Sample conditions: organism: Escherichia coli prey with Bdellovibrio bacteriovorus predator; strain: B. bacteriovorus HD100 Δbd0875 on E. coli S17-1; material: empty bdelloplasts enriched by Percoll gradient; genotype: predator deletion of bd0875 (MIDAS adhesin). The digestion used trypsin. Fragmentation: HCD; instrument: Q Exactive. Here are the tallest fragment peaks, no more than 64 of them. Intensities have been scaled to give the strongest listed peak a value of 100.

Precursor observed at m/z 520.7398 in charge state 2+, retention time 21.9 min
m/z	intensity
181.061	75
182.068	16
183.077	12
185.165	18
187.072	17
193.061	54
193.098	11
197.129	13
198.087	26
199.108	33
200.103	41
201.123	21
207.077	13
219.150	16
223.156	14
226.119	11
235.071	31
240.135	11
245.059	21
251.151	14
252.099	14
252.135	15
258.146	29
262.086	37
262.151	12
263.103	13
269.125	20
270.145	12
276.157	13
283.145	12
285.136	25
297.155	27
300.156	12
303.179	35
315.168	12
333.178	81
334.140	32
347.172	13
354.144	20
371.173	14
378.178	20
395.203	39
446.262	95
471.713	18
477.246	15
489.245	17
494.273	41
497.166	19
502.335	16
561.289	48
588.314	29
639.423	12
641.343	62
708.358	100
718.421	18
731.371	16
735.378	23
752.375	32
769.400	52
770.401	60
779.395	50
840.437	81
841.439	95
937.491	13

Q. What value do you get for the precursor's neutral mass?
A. That works out to 1039.465 Da: (m/z − 1.00728) × 2.

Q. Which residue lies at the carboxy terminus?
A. Lysine, symbol K.

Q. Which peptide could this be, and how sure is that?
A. {"NM(+15.99)AFDLGEK": "99%"}

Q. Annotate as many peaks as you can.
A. 198.087 b2-CH4SO, 245.059 b2-NH3, 258.146 y2-H2O, 262.086 b2, 269.125 b3-CH4SO, 276.157 y2, 300.156 int(LGE), 315.168 y3-H2O, 333.178 y3, 334.140 int(AFD), 446.262 y4, 561.289 y5, 708.358 y6, 779.395 y7

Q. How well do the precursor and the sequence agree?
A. The error is +0.6 ppm, given a calculated m/z of 520.7395.